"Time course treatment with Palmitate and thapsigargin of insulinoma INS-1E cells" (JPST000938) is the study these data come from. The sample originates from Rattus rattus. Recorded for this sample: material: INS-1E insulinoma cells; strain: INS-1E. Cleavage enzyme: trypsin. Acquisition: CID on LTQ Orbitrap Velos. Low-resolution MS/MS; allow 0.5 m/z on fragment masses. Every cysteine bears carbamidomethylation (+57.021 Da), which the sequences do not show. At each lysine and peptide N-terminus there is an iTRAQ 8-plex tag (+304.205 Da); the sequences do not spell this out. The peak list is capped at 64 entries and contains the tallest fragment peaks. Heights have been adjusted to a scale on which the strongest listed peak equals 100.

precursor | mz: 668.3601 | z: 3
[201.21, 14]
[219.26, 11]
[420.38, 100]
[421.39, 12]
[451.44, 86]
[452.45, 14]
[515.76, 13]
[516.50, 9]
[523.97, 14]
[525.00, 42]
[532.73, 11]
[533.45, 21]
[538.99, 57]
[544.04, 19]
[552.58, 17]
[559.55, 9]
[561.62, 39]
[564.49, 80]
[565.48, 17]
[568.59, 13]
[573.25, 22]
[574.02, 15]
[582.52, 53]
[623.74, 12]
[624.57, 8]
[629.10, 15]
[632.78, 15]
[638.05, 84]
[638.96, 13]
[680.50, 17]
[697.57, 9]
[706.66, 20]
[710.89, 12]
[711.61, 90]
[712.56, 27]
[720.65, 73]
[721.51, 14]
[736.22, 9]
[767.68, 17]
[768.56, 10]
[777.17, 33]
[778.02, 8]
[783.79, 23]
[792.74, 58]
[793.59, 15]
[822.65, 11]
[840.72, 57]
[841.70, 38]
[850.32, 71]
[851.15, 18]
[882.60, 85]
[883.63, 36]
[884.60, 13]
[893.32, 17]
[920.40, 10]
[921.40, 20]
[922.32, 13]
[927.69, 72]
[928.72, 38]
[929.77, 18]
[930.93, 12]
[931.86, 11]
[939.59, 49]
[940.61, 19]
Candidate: DLFSDGHSEFLK, probability 0.99
Monoisotopic mass: 2002.0621 Da
Mass error: -1.8 ppm
Cleavages seen: 10 of 11
From protein: Protein disulfide-isomerase A3 (Pdia3, P11598)
Position in protein: 162-173
Measured neutral mass: 2002.058 Da
Stretches of unproven order: S4-D5
Interpreted peaks: y1 +K = 451.44; y2 +L = 564.49; y3 +F = 711.61; y4 +E = 840.72; y5 +S = 927.69; y7++ +GH = 561.62; y10++ +FSD = 736.22; y11++ +L = 792.74; b1 +D = 420.38; b2 +L = 533.45; b3 +F = 680.50; b5 +SD = 882.60; b6 +G = 939.59; b7++ +H = 538.99; b8++ +S = 582.52; b10++ +EF = 720.65; b11++ +L = 777.17; y4-H2O = 822.65; b9-H2O++ = 638.05; b1 13C = 421.39; y1 13C = 452.45; y2 13C = 565.48; y3 13C = 712.56; y4 13C = 841.70; b5 13C = 883.63; y5 13C = 928.72; b6 13C = 940.61